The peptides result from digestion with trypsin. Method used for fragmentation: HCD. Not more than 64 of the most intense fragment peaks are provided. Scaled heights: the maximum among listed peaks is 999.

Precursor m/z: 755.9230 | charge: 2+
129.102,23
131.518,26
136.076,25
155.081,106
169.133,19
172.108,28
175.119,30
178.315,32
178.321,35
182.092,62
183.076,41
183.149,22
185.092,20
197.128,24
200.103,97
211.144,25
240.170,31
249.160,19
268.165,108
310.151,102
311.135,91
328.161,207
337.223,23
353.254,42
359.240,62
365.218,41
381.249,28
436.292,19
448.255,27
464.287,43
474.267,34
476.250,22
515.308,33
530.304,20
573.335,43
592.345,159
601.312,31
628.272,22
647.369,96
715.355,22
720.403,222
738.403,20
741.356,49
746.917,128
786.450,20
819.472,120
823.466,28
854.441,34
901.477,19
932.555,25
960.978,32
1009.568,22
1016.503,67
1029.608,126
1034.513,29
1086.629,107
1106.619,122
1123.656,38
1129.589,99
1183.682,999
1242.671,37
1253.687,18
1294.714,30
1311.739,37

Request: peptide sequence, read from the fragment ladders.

The precursor at m/z 755.9230 with charge 2+ has a neutral mass of 1509.831 Da.

y ladder from the C-terminus, baseline water + proton = 19.018:
y1 175.119: +156.101 = R
y3 359.240: +184.121 = a gap that fits A + L/I (order open)
y4 474.267: +115.027 = D
y5 573.335: +99.068 = V
y6 720.403: +147.068 = F
y7 819.472: +99.069 = V
y8 932.555: +113.083 = L/I
y9 1029.608: +97.053 = P
y10 1086.629: +57.021 = G
y11 1183.682: +97.053 = P
y12 1311.739: +128.057 = Q
From the last y ion up to MH+: 199.10 = a gap that fits A + Q (order open)

The b ladder begins at 1.007 (a proton) and is read from the N-terminus:
b2 200.103: +199.096 = a gap that fits A + Q (order open)
b3 328.161: +128.058 = Q

Reading, N- to C-terminus: <199.096>QPGPLVFVD<184.121>R (unresolved stretches are given as masses). I and L are not distinguished.

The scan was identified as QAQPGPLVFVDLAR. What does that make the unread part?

199.096: QA, 199.096 by calculation
184.121: LA, 184.121 by calculation
Calculated mass 1509.830 Da; observed 1509.831 Da.

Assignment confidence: 99%
Peak identities: 155.08 -> PG internal; 172.11 -> a2; 175.12 -> y1; 182.09 -> b2-18; 183.08 -> b2-17; 183.15 -> PL-28 internal; 200.10 -> b2; 211.14 -> PL internal; 268.17 -> GPL internal; 310.15 -> b3-18; 311.14 -> b3-17; 328.16 -> b3; 359.24 -> y3; 365.22 -> PGPL internal; 464.29 -> PGPLV internal; 474.27 -> y4; 515.31 -> y9^2; 573.34 -> y5; 592.35 -> y11^2; 647.37 -> y12-18^2; 720.40 -> y6; 746.92 -> precursor-18^2; 819.47 -> y7; 932.56 -> y8; 1029.61 -> y9; 1086.63 -> y10; 1183.68 -> y11; 1294.71 -> y12-17; 1311.74 -> y12
Another precursor seems to contribute: VPFTSEPDHFPSVSYVSVLR (3+, m/z 755.05): 197.13 -> b2; 823.47 -> y7; 1009.57 -> y9; 1106.62 -> y10; 1253.69 -> y11